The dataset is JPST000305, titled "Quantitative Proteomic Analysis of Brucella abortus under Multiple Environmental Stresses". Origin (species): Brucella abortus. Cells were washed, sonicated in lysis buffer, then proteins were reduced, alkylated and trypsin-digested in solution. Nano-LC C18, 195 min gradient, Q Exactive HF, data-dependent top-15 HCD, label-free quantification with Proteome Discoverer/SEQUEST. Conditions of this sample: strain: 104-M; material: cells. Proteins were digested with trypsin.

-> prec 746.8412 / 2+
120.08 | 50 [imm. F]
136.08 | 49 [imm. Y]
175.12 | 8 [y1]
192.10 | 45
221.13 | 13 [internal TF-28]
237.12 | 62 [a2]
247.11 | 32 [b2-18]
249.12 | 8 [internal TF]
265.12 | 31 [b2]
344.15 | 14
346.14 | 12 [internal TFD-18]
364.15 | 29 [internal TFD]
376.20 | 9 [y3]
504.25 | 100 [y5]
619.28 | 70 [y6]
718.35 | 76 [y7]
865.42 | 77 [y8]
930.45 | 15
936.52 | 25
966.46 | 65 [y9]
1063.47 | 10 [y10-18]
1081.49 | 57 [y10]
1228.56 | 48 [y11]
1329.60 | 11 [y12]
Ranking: {"YTFDTFVDGASNR": 0.99}
Mods: none
Mass error: +3.2 ppm
Cleavages seen: 10 of 12
From protein: Chromosomal replication initiator protein DnaA (dnaA, Q57G10)
Residues whose order the peaks leave open: G9-A10, S11-N12